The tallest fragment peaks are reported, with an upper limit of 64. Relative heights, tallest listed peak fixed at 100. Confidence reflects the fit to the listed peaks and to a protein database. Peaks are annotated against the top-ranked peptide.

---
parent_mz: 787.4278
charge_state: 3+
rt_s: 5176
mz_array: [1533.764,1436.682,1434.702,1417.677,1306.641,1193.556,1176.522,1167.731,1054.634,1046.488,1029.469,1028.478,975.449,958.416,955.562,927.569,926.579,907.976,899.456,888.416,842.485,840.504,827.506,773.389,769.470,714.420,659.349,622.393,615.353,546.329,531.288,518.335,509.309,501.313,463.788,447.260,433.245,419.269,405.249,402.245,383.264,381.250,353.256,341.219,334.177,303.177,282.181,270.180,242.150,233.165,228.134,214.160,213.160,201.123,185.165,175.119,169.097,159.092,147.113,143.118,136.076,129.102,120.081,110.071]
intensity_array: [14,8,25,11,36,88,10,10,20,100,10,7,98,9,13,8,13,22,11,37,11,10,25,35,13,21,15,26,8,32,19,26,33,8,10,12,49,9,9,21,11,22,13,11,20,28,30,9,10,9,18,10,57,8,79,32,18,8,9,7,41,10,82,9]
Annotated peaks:
175.119 → y1
303.177 → y2
402.245 → y3
531.288 → y4
659.349 → y5
773.389 → y6
888.416 → y7
975.449 → y8
1046.488 → y9
1193.556 → y10
1306.641 → y11
1434.702 → y12
1533.764 → y13
907.976 → y16^2
213.160 → b2
433.245 → b4
546.329 → b5
714.420 → b7
827.506 → b8
926.579 → b9
1054.634 → b10
958.416 → y8-17
1028.478 → y9-18
1029.469 → y9-17
1176.522 → y10-17
1417.677 → y12-17
899.456 → y16-17^2
185.165 → a2
405.249 → a4
518.335 → a5
169.097 → PA internal
228.134 → VQ internal
242.150 → QL internal
282.181 → IPA internal
334.177 → LYG internal
341.219 → LVQ internal
381.250 → PALV internal
447.260 → LYGI internal
509.309 → PALVQ internal
622.393 → PALVQL internal
120.081 → imm F
136.076 → imm Y
Best hit: VLYGIPALVQLFASDNQEVQR - 99%
Mods: none
Precursor mass error: +3.4 ppm
Matched intensity: 86%
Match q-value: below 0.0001
Measured neutral mass: 2359.262 Da

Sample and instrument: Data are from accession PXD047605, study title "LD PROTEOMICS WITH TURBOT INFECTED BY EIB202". Source species: Scophthalmus maximus. Proteins were cut into peptides with trypsin. The measurements used Q Exactive HF as the mass spectrometer and HCD for fragmentation.